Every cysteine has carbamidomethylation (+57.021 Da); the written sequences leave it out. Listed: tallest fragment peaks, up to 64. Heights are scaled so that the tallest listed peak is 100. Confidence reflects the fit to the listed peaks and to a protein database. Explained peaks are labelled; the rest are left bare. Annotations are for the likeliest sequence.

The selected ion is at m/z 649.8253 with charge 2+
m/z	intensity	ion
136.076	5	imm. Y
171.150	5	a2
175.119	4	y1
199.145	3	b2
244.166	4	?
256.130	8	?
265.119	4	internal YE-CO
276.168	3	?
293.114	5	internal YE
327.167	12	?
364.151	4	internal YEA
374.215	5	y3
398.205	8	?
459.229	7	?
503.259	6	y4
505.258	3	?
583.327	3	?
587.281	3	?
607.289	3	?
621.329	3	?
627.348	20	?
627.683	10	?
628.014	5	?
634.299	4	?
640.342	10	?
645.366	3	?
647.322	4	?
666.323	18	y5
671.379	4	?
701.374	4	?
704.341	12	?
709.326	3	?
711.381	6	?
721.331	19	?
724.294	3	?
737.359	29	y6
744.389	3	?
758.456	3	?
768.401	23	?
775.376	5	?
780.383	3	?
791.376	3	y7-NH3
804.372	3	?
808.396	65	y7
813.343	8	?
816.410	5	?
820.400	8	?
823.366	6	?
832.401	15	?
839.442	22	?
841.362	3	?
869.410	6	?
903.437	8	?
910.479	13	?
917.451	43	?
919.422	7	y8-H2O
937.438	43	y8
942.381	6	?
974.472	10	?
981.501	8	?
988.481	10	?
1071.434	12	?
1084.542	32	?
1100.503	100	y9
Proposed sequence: VVYEAAYEAQR
Match confidence: near certain, 99%
Mods: none; Formula: C58H87N15O19; Calculated monoisotopic mass: 1297.6303 Da; Mass error: +4.4 ppm; Intensity explained: 42%; Cleavages seen: 8 of 10; Protein match: Xaa-Pro dipeptidase (BN1205_022240, V4Z6N6); Taxon: Toxoplasma gondii; Order not shown by the fragments: A9-Q10

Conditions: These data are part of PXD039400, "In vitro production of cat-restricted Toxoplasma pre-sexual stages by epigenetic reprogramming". Organisms in this study: Homo sapiens and Toxoplasma gondii RH. Conditions of this sample: strain: RH AP2XII-1 mAID / AP2XI-2 mAID; material: infected human foreskin fibroblast cells; genotype: AP2XII-1 and AP2XI-2 conditional double knockdown (auxin-inducible degron); treatment: indole-3-acetic acid (AP2 depletion); time: 48 h; medium: DMEM with 10% fetal bovine serum. Enzyme: trypsin. Mass spectrometer used: Q Exactive HF.